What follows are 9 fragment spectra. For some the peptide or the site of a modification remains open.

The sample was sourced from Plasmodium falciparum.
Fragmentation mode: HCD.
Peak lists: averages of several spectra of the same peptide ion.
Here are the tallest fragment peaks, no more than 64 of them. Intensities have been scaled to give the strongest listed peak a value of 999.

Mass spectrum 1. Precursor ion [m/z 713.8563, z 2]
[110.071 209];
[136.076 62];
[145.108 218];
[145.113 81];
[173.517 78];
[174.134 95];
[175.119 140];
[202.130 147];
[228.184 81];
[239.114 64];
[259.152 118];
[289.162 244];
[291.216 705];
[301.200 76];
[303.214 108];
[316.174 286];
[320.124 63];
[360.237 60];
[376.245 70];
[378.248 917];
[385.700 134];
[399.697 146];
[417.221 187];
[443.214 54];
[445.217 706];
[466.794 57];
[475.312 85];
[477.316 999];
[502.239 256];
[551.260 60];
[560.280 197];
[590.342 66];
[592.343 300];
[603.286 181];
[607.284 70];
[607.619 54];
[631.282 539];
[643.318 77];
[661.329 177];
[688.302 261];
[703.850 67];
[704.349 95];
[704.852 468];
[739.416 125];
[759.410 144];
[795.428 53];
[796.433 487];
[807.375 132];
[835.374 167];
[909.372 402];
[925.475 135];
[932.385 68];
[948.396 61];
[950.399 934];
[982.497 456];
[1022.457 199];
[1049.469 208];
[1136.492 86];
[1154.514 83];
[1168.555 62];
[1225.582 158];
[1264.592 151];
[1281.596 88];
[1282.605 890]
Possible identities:
- (+144.10)-GGGEGEGFDVSK(+144.10) (0.99)
Share of listed intensity explained: 67%; Stretches of unproven order: none
Fragment annotation:
145.108 → intact tag
174.134 → a1
202.130 → b1
259.152 → b2
291.216 → y1
316.174 → b3
320.124 → GFD internal
360.237 → y2-H2O
378.248 → y2
417.221 → a4
445.217 → b4
477.316 → y3
502.239 → b5
592.343 → y4
603.286 → a6
631.282 → b6
688.302 → b7
704.852 → precursor-H2O(2+)
739.416 → y5
796.433 → y6
807.375 → a8
835.374 → b8
925.475 → y7
932.385 → b9-H2O
950.399 → b9
982.497 → y8
1049.469 → b10
1136.492 → b11
1168.555 → y10
1225.582 → y11

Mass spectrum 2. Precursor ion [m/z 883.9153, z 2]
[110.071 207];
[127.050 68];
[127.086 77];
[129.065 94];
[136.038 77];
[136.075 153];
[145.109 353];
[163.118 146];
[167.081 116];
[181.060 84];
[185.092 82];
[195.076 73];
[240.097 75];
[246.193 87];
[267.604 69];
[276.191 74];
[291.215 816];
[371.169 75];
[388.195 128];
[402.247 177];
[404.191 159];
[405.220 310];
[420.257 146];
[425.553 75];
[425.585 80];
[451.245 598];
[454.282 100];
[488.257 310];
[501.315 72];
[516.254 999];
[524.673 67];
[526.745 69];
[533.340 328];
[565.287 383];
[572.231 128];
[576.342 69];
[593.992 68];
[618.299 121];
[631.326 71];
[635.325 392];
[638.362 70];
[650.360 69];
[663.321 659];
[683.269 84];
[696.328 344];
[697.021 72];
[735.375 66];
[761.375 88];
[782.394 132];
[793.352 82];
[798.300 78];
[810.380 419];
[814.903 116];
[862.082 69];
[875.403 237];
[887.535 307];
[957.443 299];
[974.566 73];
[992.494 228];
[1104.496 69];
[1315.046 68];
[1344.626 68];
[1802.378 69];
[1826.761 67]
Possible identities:
- (+144.10)-ENQFFFNMNC(+57.02)K(+144.10) (0.99)
Share of listed intensity explained: 46%; Stretches of unproven order: E1-N2, F5-N7
Fragment annotation:
145.109 → intact tag
291.215 → y1
371.169 → b2-NH3
388.195 → b2
451.245 → y2
488.257 → a3
516.254 → b3
565.287 → y3
635.325 → a4
663.321 → b4
696.328 → y4
875.403 → precursor-NH3(2+)

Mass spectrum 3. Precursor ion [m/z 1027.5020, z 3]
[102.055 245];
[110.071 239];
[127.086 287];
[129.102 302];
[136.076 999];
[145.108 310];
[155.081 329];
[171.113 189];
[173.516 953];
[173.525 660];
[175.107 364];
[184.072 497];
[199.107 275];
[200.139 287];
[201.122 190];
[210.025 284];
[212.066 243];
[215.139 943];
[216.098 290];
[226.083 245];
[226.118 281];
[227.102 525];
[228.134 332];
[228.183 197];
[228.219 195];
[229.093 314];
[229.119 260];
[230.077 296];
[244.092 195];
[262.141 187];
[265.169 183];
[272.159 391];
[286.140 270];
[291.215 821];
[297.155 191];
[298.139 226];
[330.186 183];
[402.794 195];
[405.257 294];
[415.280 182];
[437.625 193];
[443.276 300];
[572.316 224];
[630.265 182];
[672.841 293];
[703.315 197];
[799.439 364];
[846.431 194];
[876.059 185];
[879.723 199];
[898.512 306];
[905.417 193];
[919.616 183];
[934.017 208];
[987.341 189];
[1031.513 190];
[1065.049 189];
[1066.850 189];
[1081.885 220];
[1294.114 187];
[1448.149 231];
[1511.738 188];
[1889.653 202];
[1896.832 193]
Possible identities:
- (+144.10)-ANIELNVNT(+79.97)DDISIPEINEEDINK(+144.10) (0.60)
- (+144.10)-ANIELNVNTDDIS(+79.97)IPEINEEDINK(+144.10) (0.30)
Fragment annotation under the best match:
102.055 → imm(E)
145.108 → intact tag
291.215 → y1
330.186 → b2
405.257 → y2
415.280 → a3
443.276 → b3
572.316 → b4
672.841 → y10(2+)
799.439 → b6
898.512 → b7

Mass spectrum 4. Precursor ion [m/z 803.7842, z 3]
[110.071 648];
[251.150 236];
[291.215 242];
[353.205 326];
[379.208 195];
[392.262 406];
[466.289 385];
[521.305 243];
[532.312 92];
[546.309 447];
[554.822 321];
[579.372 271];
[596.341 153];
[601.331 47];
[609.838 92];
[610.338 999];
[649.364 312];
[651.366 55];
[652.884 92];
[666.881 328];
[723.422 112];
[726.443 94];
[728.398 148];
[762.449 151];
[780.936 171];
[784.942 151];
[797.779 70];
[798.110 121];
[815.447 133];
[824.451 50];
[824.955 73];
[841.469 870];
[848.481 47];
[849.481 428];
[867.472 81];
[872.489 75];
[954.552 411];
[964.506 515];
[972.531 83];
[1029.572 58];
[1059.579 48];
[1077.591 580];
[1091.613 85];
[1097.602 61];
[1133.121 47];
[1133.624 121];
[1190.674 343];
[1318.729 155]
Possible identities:
- (+144.10)-AHILFDIHQIIDSIQETK(+144.10) (0.99)
Share of listed intensity explained: 90%; Stretches of unproven order: none
Fragment annotation:
110.071 → imm(H)
251.150 → HI internal
291.215 → y1
353.205 → b2
379.208 → IHQ internal
392.262 → y2
466.289 → b3
521.305 → y3
546.309 → b8(2+)
579.372 → b4
601.331 → b9-H2O(2+)
610.338 → b9(2+)
649.364 → y4
666.881 → b10(2+)
723.422 → b11(2+)
726.443 → b5
728.398 → y11(2+)
762.449 → y5
780.936 → b12(2+)
784.942 → y12(2+)
797.779 → precursor-H2O(3+)
798.110 → precursor-NH3(3+)
815.447 → b13-H2O(2+)
824.451 → b13(2+)
824.955 → b13(2+) isotope
841.469 → b6
849.481 → y6
872.489 → b14-NH3(2+)
954.552 → b7
964.506 → y7
972.531 → y15(2+)
1059.579 → y8-H2O
1077.591 → y8
1091.613 → b8
1097.602 → y17(2+)
1190.674 → y9
1318.729 → y10

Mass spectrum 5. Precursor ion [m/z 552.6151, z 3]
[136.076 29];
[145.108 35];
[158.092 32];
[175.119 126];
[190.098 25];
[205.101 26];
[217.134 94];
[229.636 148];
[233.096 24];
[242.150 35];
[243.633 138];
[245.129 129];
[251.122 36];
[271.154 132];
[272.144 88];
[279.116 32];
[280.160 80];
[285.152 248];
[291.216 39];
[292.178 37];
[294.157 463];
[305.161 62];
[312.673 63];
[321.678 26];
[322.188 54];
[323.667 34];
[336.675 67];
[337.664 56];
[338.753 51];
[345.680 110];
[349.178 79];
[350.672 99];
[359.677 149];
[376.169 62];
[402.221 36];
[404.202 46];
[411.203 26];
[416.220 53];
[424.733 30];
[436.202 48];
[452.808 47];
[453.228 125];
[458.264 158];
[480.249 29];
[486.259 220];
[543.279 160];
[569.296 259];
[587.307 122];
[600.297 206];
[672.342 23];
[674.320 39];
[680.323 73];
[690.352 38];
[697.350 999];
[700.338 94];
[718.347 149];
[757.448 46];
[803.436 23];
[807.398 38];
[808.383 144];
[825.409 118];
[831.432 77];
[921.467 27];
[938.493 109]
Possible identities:
- (+144.10)-FGHTMLQPFMFR (0.99)
Share of listed intensity explained: 78%; Stretches of unproven order: G2-H3
Fragment annotation:
145.108 → intact tag
158.092 → y1-NH3
175.119 → y1
205.101 → TM-CO internal
217.134 → ML-CO internal
233.096 → TM internal
242.150 → LQ internal
243.633 → b3(2+)
245.129 → ML internal
251.122 → FM-CO internal
279.116 → FM internal
285.152 → b4-H2O(2+)
292.178 → b1
294.157 → b4(2+)
305.161 → y2-NH3
322.188 → y2
349.178 → y5(2+)
350.672 → b5-H2O(2+)
359.677 → b5(2+)
376.169 → PFM internal
416.220 → b6(2+)
436.202 → y3-NH3
453.228 → y3
458.264 → a3
480.249 → b7(2+)
486.259 → b3
569.296 → b4-H2O
587.307 → b4
600.297 → y4
674.320 → y11-NH3(2+)
680.323 → y5-NH3
690.352 → a5
697.350 → y5
700.338 → b5-H2O
718.347 → b5
803.436 → a6
808.383 → y6-NH3
825.409 → y6
831.432 → b6
921.467 → y7-NH3
938.493 → y7

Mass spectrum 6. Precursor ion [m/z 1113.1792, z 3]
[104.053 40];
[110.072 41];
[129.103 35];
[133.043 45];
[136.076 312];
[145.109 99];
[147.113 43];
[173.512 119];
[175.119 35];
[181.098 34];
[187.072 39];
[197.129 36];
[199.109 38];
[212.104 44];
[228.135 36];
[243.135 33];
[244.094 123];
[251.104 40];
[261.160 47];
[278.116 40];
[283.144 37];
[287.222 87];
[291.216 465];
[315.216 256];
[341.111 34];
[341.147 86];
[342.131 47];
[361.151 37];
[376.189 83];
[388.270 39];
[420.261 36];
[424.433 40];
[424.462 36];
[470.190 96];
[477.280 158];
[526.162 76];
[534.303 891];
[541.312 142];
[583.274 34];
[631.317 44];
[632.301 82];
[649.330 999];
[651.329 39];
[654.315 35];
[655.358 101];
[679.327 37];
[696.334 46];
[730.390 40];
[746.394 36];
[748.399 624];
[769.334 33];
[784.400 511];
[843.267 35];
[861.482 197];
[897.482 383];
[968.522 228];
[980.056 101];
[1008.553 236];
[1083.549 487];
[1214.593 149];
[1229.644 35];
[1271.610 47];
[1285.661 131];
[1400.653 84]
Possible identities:
- (+144.10)-GLPENEIADMGEC(+57.02)SYDQGGYFIVNGGEK(+144.10) (0.99)
Share of listed intensity explained: 60%; Stretches of unproven order: G1-L2, P3-E4, C13-N24
Fragment annotation:
104.053 → imm(M)
133.043 → imm(C(cam))
136.076 → imm(Y)
145.109 → intact tag
187.072 → AD internal
243.135 → EI internal
244.094 → EN internal
251.104 → SY internal
261.160 → FI internal
278.116 → GGY internal
287.222 → a2
291.216 → y1
315.216 → b2
341.147 → PEN internal
420.261 → y2
470.190 → PENE internal
477.280 → y3
526.162 → C(+57.02)SYD internal
534.303 → y4
541.312 → b4
583.274 → PENEI internal
631.317 → y5-NH3
654.315 → PENEIA internal
655.358 → b5
730.390 → y6-NH3
784.400 → b6
897.482 → b7
968.522 → b8
1083.549 → b9
1214.593 → b10
1271.610 → b11
1400.653 → b12

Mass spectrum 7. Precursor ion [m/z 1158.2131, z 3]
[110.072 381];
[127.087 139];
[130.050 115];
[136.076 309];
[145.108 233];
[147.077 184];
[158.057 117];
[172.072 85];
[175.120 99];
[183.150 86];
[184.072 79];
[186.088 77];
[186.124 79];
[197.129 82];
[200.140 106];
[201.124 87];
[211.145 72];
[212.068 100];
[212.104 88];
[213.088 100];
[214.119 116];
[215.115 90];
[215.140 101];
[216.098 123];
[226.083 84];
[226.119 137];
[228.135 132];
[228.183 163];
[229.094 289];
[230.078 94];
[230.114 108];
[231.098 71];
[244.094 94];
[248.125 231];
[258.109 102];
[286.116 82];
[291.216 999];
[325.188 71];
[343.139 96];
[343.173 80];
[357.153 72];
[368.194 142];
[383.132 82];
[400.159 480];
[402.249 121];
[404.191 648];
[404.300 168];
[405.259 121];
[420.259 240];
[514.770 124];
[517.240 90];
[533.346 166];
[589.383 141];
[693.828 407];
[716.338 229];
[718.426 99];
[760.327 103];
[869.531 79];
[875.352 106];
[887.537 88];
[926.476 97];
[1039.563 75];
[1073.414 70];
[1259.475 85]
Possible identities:
- (+144.10)-FDK(+144.10)AYDENDVQEFVNLC(+57.02)SSTC(+57.02)EIEK(+144.10) (0.60)
Fragment annotation:
136.076 → imm(Y)
145.108 → intact tag
291.216 → y1
402.249 → y2-H2O
420.259 → y2
514.770 → b6(2+)
533.346 → y3
693.828 → b9(2+)

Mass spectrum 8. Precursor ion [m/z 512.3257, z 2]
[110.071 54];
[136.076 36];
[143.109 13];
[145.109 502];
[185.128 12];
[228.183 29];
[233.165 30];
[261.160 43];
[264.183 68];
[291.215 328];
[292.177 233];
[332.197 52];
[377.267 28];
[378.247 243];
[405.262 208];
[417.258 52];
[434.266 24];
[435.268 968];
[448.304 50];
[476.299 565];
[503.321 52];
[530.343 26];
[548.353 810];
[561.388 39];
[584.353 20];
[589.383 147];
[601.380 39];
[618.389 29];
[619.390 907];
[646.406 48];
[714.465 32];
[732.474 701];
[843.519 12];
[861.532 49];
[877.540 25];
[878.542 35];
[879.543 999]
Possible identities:
- (+144.10)-FLALGSK(+144.10) (0.99)
Share of listed intensity explained: 81%; Stretches of unproven order: none
Fragment annotation:
145.109 → intact tag
185.128 → LA internal
264.183 → a1
291.215 → y1
292.177 → b1
377.267 → a2
378.247 → y2
405.262 → b2
417.258 → y3-H2O
435.268 → y3
448.304 → a3
476.299 → b3
503.321 → precursor-H2O(2+)
530.343 → y4-H2O
548.353 → y4
561.388 → a4
589.383 → b4
601.380 → y5-H2O
619.390 → y5
646.406 → b5
714.465 → y6-H2O
732.474 → y6

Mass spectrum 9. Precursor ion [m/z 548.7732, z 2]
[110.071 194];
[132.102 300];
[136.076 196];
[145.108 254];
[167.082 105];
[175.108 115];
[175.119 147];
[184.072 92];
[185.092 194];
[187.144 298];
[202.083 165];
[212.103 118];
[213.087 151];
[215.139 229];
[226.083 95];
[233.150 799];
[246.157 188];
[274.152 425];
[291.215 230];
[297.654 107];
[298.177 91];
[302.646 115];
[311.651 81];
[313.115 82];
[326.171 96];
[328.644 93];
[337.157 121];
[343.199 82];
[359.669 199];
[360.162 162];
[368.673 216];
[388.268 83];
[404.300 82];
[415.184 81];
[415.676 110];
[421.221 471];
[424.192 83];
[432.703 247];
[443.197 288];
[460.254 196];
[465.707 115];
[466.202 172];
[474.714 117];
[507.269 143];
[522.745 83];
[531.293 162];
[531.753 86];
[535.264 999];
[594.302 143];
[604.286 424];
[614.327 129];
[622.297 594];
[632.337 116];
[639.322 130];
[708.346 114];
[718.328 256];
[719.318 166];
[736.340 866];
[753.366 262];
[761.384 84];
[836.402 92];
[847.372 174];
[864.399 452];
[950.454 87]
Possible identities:
- (+144.10)-EFNSNQTI (0.99)
Share of listed intensity explained: 56%; Stretches of unproven order: none
Fragment annotation:
132.102 → y1
145.108 → intact tag
184.072 → NS-H2O internal
202.083 → NS internal
215.139 → y2-H2O
233.150 → y2
246.157 → a1
274.152 → b1
343.199 → y3-H2O
421.221 → b2
507.269 → a3
535.264 → b3
594.302 → a4
604.286 → b4-H2O
622.297 → b4
708.346 → a5
718.328 → b5-H2O
719.318 → b5-NH3
736.340 → b5
836.402 → a6
847.372 → b6-NH3
864.399 → b6